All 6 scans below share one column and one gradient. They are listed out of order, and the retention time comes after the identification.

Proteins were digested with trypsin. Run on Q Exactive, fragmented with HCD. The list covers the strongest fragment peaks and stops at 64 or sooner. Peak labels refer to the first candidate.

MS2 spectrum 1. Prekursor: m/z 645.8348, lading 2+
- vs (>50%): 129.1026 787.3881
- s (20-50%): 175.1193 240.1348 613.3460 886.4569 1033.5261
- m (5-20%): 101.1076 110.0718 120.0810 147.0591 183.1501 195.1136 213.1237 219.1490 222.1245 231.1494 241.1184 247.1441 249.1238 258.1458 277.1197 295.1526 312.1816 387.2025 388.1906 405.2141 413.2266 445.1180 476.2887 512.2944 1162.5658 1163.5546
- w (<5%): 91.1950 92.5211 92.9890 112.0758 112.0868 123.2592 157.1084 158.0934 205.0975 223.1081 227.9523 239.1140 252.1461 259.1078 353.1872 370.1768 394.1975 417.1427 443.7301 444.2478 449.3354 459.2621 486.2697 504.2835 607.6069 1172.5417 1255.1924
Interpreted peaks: 101.1076 = a1, 110.0718 = immonium H, 112.0868 = immonium R-NH3, 120.0810 = immonium F, 157.1084 = y1-H2O, 158.0934 = y1-NH3, 175.1193 = y1, 219.1490 = internal-FV-CO, 239.1140 = internal-TH, 240.1348 = b2-H2O, 241.1184 = b2-NH3, 247.1441 = internal-FV, 249.1238 = internal-EF-CO, 258.1458 = b2, 259.1078 = internal-EF-H2O, 277.1197 = internal-EF, 295.1526 = y2-NH3, 312.1816 = y2, 387.2025 = b3-H2O, 388.1906 = b3-NH3, 394.1975 = y6++, 405.2141 = b3, 413.2266 = y3, 443.7301 = y7++, 476.2887 = a4, 486.2697 = b4-H2O, 504.2835 = b4, 512.2944 = y4, 613.3460 = y5, 787.3881 = y6, 886.4569 = y7, 1033.5261 = y8, 1162.5658 = y9
Interpretation: KEFVC(pam)TVTHR [90%]
Eluted at 9.6 min

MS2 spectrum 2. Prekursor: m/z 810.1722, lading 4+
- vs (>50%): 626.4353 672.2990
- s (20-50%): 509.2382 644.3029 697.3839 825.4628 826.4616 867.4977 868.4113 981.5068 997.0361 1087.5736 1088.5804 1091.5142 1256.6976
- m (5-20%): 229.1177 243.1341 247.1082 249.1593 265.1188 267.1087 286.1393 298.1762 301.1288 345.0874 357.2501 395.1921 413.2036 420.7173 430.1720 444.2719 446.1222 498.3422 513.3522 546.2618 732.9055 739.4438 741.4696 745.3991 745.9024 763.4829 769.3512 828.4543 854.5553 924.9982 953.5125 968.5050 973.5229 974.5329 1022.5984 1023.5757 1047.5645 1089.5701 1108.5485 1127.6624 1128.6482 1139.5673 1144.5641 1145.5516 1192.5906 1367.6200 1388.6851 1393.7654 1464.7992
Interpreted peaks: 229.1177 = internal-LD, 243.1341 = b2, 247.1082 = internal-YT-H2O, 265.1188 = internal-YT, 267.1087 = internal-EH, 286.1393 = internal-N(deam)GL, 301.1288 = internal-HY, 357.2501 = y3, 430.1720 = internal-EHY, 509.2382 = b4, 513.3522 = y4, 626.4353 = y5, 644.3029 = a5, 672.2990 = b5, 697.3839 = y11++, 732.9055 = y12++, 741.4696 = y6, 769.3512 = b6, 854.5553 = y7, 867.4977 = y15++, 868.4113 = b7, 924.9982 = y16++, 953.5125 = a8, 968.5050 = y17++, 981.5068 = b8, 997.0361 = y18++, 1047.5645 = y19++, 1127.6624 = y9, 1144.5641 = b9, 1256.6976 = y10, 1393.7654 = y11, 1464.7992 = y12
Interpretation: LEEHYPVLYTGSN(deam)GLVAHEC(cam)ILDLRPLK [98%]
Eluted at 20.5 min

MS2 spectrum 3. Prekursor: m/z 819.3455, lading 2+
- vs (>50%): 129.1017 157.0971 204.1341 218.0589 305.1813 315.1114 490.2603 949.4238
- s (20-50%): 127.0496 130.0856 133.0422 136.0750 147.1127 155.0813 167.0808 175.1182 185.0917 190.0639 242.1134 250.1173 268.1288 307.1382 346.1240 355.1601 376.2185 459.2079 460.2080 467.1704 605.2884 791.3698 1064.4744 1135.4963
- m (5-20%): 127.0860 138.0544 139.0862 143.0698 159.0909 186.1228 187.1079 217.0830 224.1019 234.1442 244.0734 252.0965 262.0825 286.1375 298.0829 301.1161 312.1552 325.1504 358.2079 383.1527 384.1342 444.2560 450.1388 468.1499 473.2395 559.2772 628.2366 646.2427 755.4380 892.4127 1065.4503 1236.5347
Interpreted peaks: 127.0860 = internal-GP-CO, 129.1017 = y1-H2O, 130.0856 = y1-NH3, 133.0422 = a1, 147.1127 = y1, 155.0813 = internal-GP, 157.0971 = internal-PS-CO, 159.0909 = immonium W, 167.0808 = internal-PS-H2O, 185.0917 = internal-PS, 186.1228 = y2-H2O, 187.1079 = y2-NH3, 190.0639 = a2, 204.1341 = y2, 218.0589 = b2, 224.1019 = internal-GPS-H2O, 242.1134 = internal-GPS, 268.1288 = internal-PST-H2O, 286.1375 = internal-PST, 301.1161 = internal-DNA, 305.1813 = y3, 315.1114 = b3, 358.2079 = y4-H2O, 376.2185 = y4, 384.1342 = b4-H2O, 473.2395 = y5-NH3, 490.2603 = y5, 605.2884 = y6, 791.3698 = y7, 892.4127 = y8, 1135.4963 = y11, 1236.5347 = y12
Interpretation: C(cam)GPSTAN(deam)GTWDNATGK [99%]
Eluted at 11.8 min

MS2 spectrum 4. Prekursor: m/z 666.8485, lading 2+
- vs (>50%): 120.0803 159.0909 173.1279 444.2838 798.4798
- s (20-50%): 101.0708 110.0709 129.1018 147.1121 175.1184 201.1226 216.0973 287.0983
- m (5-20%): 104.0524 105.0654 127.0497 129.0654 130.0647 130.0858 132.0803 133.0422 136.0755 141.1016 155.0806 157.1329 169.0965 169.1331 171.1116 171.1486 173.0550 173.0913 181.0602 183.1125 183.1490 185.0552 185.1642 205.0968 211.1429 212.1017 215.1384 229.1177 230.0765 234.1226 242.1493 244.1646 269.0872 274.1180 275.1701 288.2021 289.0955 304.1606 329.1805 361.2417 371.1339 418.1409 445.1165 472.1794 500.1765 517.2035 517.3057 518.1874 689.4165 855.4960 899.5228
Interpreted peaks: 101.0708 = immonium Q, 120.0803 = immonium F, 173.0550 = b2, 175.1184 = y1, 269.0872 = b3-H2O, 287.0983 = b3, 288.2021 = y2, 517.2035 = b5-H2O, 517.3057 = y4, 518.1874 = b5-NH3, 798.4798 = y7, 899.5228 = y8
Interpretation: N(deam)GNFTPALTQLR [95%]
Eluted at 19.5 min

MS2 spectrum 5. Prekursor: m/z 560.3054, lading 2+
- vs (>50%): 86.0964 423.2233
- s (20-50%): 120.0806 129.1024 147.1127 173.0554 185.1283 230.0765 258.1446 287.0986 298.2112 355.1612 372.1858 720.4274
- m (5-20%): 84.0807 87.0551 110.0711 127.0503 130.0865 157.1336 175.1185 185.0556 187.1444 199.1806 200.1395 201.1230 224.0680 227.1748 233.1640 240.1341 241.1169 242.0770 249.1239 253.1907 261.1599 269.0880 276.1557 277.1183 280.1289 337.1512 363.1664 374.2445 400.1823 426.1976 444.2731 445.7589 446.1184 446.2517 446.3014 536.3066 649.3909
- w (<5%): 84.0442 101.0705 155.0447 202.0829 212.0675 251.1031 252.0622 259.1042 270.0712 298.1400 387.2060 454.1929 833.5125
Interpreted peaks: 84.0442 = immonium E-H2O, 84.0807 = immonium K-NH3, 86.0964 = immonium L/I, 87.0551 = immonium N, 120.0806 = immonium F, 129.1024 = y1-H2O, 130.0865 = y1-NH3, 147.1127 = y1, 155.0447 = b2-H2O, 157.1336 = internal-IA-CO, 173.0554 = b2, 185.1283 = internal-IA, 199.1806 = internal-LI-CO, 202.0829 = internal-N(deam)N-CO, 227.1748 = internal-LI, 230.0765 = internal-N(deam)N, 233.1640 = internal-IF-CO, 249.1239 = internal-FE-CO, 258.1446 = y2-H2O, 259.1042 = a3, 261.1599 = internal-IF, 269.0880 = b3-H2O, 270.0712 = b3-NH3, 276.1557 = y2, 277.1183 = internal-FE, 287.0986 = b3, 298.2112 = internal-IAL, 372.1858 = a4, 374.2445 = internal-LIF, 400.1823 = b4, 423.2233 = y3, 454.1929 = b5-NH3, 536.3066 = y4, 649.3909 = y5, 720.4274 = y6, 833.5125 = y7
Interpretation: GN(deam)NIALIFEK [95%]
Eluted at 20.6 min

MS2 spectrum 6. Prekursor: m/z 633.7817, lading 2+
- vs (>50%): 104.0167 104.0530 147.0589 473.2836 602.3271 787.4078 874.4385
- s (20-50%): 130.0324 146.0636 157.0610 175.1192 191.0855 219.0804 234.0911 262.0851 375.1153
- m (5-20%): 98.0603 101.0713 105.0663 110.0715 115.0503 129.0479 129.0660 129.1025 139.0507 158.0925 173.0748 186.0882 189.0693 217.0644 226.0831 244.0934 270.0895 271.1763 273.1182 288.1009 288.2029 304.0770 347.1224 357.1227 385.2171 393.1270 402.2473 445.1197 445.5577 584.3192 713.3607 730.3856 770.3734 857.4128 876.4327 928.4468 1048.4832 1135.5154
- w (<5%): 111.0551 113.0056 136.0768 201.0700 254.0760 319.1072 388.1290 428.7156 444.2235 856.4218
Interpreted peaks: 101.0713 = immonium Q, 104.0530 = immonium M, 158.0925 = y1-NH3, 175.1192 = y1, 186.0882 = internal-GQ, 191.0855 = a2, 201.0700 = b2-H2O, 219.0804 = b2, 234.0911 = internal-SC(pam)-CO, 262.0851 = internal-SC(pam), 271.1763 = y2-NH3, 273.1182 = internal-SGQ, 288.2029 = y2, 319.1072 = internal-C(pam)SG, 375.1153 = b3-H2O, 385.2171 = y3-NH3, 393.1270 = b3, 402.2473 = y3, 428.7156 = y8-H2O++, 473.2836 = y4, 584.3192 = y5-H2O, 602.3271 = y5, 713.3607 = y6-NH3, 730.3856 = y6, 770.3734 = y7-NH3, 787.4078 = y7, 856.4218 = y8-H2O, 857.4128 = y8-NH3, 874.4385 = y8, 1048.4832 = y9, 1135.5154 = y10
Interpretation: MSC(pam)SGQEANLR [90%]
Eluted at 9.7 min